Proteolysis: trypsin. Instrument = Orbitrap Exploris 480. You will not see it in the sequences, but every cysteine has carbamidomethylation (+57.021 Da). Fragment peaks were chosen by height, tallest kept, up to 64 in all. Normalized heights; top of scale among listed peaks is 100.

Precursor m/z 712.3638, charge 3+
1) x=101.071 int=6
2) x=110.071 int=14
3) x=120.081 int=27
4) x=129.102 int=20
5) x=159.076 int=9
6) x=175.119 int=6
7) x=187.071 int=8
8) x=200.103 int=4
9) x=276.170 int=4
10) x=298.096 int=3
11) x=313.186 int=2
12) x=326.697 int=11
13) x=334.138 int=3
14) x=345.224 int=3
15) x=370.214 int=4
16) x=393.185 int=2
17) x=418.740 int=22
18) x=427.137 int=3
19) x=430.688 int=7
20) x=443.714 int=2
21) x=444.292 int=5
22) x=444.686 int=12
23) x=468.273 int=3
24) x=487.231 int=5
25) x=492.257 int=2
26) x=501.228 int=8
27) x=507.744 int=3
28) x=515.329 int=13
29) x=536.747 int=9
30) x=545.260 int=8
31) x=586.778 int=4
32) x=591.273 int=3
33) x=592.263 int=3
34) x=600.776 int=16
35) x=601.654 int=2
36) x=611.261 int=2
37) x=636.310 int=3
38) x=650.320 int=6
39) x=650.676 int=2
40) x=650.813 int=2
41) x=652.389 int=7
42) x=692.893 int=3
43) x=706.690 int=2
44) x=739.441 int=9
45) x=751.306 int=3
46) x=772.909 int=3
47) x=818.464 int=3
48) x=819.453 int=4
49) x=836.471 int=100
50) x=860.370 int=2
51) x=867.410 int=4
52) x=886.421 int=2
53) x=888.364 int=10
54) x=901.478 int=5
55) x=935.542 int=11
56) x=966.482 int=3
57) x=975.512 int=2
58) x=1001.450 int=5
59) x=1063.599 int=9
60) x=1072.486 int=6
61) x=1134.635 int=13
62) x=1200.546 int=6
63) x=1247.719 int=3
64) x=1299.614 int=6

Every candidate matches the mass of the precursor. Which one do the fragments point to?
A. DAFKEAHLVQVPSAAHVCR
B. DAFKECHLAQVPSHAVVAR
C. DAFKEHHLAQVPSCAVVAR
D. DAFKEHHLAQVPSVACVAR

B
Counting the matched b and y ions gives 6 for A, 30 for B, 9 for C and 7 for D.

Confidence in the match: secure
Explained peaks: 101.071: imm. Q, 110.071: imm. H, 120.081: imm. F, 159.076: a2, 175.119: y1, 187.071: b2, 200.103: internal AQ, 276.170: internal FK, 298.096: internal CH, 313.186: internal LAQ, 326.697: y6^2, 334.138: b3, 345.224: y3, 370.214: y7^2, 393.185: internal PSHA, 418.740: y8^2, 427.137: internal ECH, 444.292: y4, 444.686: b7^2, 468.273: y9^2, 492.257: internal PSHAV, 501.228: b8^2, 515.329: y5, 536.747: b9^2, 591.273: b5, 592.263: b10-17^2, 600.776: b10^2, 652.389: y6, 692.893: y13^2, 706.690: parent-17^3, 751.306: b6, 772.909: y14^2, 818.464: y8-18, 819.453: y8-17, 836.471: y8, 860.370: a7, 888.364: b7, 901.478: y16^2, 935.542: y9, 1001.450: b8, 1063.599: y10, 1072.486: b9, 1134.635: y11, 1200.546: b10, 1247.719: y12, 1299.614: b11